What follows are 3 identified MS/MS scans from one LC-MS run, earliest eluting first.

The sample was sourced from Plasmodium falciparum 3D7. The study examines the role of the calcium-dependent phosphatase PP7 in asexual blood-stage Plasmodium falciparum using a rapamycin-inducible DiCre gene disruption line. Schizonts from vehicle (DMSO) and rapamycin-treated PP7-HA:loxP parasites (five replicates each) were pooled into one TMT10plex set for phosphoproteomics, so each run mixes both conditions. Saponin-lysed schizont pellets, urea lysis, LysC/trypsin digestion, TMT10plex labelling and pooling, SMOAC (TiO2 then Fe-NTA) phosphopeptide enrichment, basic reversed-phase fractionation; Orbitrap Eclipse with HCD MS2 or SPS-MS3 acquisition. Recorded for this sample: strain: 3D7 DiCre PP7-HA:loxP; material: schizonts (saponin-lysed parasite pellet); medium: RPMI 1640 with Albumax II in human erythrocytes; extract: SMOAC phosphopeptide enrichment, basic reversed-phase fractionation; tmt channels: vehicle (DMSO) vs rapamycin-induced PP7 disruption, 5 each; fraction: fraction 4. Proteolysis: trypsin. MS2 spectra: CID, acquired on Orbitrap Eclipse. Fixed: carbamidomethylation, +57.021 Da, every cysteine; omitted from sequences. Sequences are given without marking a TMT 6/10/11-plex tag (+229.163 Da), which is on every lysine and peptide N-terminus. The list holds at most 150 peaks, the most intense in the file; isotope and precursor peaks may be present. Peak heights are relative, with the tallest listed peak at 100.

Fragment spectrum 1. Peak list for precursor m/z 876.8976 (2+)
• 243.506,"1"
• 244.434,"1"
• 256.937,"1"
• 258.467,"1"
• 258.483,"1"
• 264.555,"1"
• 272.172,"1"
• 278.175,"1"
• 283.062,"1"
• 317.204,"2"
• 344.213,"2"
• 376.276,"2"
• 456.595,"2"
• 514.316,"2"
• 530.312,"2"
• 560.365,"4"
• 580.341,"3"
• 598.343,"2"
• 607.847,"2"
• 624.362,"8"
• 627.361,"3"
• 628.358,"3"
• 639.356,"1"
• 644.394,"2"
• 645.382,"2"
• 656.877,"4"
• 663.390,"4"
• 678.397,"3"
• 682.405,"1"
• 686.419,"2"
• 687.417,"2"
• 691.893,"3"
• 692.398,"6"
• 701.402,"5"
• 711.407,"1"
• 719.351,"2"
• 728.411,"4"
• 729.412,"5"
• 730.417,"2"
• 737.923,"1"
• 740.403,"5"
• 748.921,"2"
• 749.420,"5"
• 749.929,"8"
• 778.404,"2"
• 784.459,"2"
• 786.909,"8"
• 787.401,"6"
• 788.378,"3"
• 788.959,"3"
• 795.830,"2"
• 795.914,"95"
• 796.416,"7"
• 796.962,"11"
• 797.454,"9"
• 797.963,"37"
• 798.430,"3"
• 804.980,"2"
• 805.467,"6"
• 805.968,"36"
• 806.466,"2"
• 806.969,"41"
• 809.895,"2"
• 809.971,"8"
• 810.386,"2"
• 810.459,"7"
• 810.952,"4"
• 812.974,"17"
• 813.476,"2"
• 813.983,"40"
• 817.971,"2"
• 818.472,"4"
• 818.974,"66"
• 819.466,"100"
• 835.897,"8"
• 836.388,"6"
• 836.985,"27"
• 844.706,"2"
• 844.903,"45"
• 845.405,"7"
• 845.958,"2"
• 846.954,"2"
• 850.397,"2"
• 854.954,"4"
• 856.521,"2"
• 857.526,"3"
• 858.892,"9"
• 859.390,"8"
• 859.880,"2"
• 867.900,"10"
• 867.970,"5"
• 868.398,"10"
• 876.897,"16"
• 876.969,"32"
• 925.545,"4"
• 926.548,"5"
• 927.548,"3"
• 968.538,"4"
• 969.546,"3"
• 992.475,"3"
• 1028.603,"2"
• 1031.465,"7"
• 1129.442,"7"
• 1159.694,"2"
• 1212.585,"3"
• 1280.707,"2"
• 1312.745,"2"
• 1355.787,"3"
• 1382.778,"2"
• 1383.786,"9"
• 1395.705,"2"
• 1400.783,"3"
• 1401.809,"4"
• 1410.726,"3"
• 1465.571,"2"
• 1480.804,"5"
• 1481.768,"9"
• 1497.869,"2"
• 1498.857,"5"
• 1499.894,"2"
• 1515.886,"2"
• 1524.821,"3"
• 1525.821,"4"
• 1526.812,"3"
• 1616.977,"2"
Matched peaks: 317.204 is b1; 376.276 is y1; 560.365 is y3-CH4SO; 624.362 is y3; 719.351 is b5; 788.378 is b6-H3PO4; 844.903 is parent-CH4SO^2; 845.405 is parent-CH4SO^2 isotope; 867.900 is parent-H2O^2; 868.398 is parent-H2O^2 isotope; 876.897 is parent^2; 1031.465 is b8-H3PO4; 1129.442 is b8
Match: SSSNNS(+79.97)QDTM(+15.99)K (0.85)
Theoretical neutral mass: 1751.7803 Da
Share of listed intensity explained: 13%
From protein: ENTH domain-containing protein (PF3D7_1459600, Q8IKN5)

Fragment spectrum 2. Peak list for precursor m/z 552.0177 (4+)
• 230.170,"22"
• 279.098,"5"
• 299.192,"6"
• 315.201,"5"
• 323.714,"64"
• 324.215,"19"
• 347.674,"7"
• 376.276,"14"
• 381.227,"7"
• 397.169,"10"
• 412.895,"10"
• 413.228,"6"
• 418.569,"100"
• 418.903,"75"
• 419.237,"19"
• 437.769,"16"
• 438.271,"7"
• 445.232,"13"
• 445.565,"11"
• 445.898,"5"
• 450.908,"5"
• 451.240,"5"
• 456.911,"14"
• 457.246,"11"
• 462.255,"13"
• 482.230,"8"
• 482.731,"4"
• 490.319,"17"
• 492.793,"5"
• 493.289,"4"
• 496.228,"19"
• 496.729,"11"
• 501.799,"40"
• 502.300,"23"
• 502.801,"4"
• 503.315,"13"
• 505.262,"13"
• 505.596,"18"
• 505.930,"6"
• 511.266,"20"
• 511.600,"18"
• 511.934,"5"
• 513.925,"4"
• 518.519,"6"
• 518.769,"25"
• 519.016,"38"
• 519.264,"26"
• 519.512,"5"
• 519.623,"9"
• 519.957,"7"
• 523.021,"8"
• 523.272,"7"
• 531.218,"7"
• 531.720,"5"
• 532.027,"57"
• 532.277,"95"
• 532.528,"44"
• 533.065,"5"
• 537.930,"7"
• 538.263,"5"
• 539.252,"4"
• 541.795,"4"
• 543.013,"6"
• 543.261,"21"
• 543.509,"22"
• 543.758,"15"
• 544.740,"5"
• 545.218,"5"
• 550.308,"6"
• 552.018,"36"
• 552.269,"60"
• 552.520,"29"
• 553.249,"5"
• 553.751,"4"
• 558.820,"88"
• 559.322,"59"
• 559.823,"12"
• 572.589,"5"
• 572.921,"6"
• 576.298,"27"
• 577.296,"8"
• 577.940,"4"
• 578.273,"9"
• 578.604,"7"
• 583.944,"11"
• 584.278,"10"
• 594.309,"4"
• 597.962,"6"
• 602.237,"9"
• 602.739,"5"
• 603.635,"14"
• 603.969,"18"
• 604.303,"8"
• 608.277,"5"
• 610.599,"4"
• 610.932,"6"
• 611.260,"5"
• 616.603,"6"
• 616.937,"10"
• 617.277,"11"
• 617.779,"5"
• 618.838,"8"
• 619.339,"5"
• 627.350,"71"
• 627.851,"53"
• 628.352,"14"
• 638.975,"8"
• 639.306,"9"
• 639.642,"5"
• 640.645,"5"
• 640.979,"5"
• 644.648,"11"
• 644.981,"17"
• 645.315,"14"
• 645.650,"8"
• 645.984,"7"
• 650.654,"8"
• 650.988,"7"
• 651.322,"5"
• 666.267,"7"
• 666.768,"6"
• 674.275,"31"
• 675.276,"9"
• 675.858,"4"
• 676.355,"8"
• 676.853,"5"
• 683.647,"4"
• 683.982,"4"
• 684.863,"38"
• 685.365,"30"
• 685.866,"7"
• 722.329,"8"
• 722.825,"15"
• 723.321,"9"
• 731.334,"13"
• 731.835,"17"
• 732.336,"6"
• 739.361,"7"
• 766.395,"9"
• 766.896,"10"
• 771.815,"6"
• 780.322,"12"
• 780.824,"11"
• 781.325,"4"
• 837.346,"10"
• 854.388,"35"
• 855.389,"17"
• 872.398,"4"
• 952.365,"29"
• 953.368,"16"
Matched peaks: 230.170 is cleaved tag; 279.098 is int. YD; 315.201 is y3-NH3^2; 323.714 is y3^2; 324.215 is y3^2 isotope; 376.276 is y1; 381.227 is y4^2; 397.169 is b1; 418.569 is y8^3; 418.903 is y8^3 isotope; 419.237 is y8^3 2nd isotope; 437.769 is y5^2; 438.271 is y5^2 isotope; 456.911 is y9^3; 457.246 is y9^3 isotope; 462.255 is b2-H3PO4; 490.319 is y2; 492.793 is y6-H2O^2; 496.228 is b6-H3PO4^2; 496.729 is b6-H3PO4^2 isotope; 501.799 is y6^2; 502.300 is y6^2 isotope; 502.801 is y6^2 2nd isotope; 511.266 is y10^3; 511.600 is y10^3 isotope; 511.934 is y10^3 2nd isotope; 545.218 is b6^2; 550.308 is y7-NH3^2; 552.018 is parent^4; 552.269 is parent^4 isotope; 552.520 is parent^4 2nd isotope; 558.820 is y7^2; 559.322 is y7^2 isotope; 559.823 is y7^2 2nd isotope; 572.589 is b11^3; 572.921 is b11^3 isotope; 576.298 is b3-H3PO4; 577.296 is b3-H3PO4 isotope; 602.237 is b7^2; 602.739 is b7^2 isotope; 603.635 is y12^3; 603.969 is y12^3 isotope; 604.303 is y12^3 2nd isotope; 610.599 is b12^3; 610.932 is b12^3 isotope; 611.260 is b12^3 2nd isotope; 618.838 is y8-NH3^2; 619.339 is y8-NH3^2 isotope; 627.350 is y8^2; 627.851 is y8^2 isotope; 628.352 is y8^2 2nd isotope; 666.267 is b8^2; 666.768 is b8^2 isotope; 674.275 is b3; 675.276 is b3 isotope; 675.858 is y9-H2O^2; 676.355 is y9-NH3^2; 676.853 is y9-NH3^2 isotope; 684.863 is y9^2; 685.365 is y9^2 isotope; 685.866 is y9^2 2nd isotope; 731.334 is b10-H3PO4^2; 731.835 is b10-H3PO4^2 isotope; 732.336 is b10-H3PO4^2 2nd isotope; 739.361 is b4-H3PO4; 766.395 is y10^2; 766.896 is y10^2 isotope; 771.815 is b10-NH3^2; 780.322 is b10^2; 780.824 is b10^2 isotope; 781.325 is b10^2 2nd isotope; 837.346 is b4; 854.388 is b5-H3PO4; 855.389 is b5-H3PO4 isotope; 952.365 is b5; 953.368 is b5 isotope
Match: S(+79.97)YNYDHNQIDRNK (0.99)
Theoretical neutral mass: 2204.0417 Da
Share of listed intensity explained: 64%
From protein: Uncharacterized protein (PF3D7_1308000, C0H5A5)

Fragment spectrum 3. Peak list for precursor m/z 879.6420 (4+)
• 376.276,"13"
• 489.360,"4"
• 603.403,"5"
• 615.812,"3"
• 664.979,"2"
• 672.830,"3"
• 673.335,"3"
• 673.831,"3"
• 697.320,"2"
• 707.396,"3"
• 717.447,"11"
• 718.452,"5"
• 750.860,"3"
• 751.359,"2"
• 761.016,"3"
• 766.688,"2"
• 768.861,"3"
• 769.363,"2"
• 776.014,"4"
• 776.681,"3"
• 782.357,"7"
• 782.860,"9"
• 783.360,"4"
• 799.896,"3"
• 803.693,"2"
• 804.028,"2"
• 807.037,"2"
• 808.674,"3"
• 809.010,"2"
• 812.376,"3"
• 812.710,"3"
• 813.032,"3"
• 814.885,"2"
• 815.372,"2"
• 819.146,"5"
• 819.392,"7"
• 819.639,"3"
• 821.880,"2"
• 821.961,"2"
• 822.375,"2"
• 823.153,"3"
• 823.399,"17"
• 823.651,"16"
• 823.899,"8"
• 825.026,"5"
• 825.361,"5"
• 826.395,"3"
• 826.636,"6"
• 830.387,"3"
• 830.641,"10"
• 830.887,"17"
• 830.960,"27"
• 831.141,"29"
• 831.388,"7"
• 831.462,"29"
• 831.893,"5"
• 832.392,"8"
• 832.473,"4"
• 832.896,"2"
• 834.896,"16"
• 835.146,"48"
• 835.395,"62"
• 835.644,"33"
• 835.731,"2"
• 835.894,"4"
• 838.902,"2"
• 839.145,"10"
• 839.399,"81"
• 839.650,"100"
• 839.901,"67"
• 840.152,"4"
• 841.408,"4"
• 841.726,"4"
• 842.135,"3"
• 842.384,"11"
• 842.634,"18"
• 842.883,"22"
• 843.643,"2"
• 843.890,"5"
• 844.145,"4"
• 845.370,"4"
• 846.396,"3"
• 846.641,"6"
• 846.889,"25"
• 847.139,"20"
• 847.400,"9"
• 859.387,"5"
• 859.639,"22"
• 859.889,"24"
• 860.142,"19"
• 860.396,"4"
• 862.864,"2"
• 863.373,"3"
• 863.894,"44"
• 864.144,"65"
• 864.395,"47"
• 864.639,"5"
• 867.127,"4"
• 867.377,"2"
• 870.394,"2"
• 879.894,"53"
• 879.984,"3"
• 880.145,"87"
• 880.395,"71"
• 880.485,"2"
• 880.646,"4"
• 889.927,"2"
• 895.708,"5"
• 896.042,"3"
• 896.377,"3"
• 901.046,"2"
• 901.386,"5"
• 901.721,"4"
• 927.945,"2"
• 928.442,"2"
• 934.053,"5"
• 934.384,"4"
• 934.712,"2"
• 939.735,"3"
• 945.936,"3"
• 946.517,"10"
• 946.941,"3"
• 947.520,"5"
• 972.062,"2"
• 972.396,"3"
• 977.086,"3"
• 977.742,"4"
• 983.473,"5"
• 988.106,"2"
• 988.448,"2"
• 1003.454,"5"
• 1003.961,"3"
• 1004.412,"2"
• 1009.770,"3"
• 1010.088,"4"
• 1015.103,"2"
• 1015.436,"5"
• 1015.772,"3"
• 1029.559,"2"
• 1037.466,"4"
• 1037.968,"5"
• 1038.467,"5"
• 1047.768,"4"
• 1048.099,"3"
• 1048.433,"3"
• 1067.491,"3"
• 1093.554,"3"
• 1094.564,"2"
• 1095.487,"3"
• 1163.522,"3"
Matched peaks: 376.276 is y1; 489.360 is y2; 603.403 is y3; 615.812 is y8^2; 672.830 is y9^2; 673.335 is y9^2 isotope; 673.831 is y9^2 2nd isotope; 707.396 is b4; 717.447 is y4; 718.452 is y4 isotope; 782.357 is b11^2; 782.860 is b11^2 isotope; 783.360 is b11^2 2nd isotope; 927.945 is y14-H3PO4^2; 928.442 is y14-H3PO4^2 isotope; 945.936 is b14^2; 946.517 is y6; 947.520 is y6 isotope; 983.473 is b6; 1029.559 is y7-CH4SO; 1037.466 is b16-H3PO4^2; 1037.968 is b16-H3PO4^2 isotope; 1038.467 is b16-H3PO4^2 2nd isotope; 1093.554 is y7; 1094.564 is y7 isotope
Match: YSNIM(+15.99)ENTNNHVNNNS(+79.97)NHM(+15.99)NDNNIK (0.90)
Theoretical neutral mass: 3514.5397 Da
Share of listed intensity explained: 8%
From protein: GYF domain-containing protein (PF3D7_0604500, C6KSP3)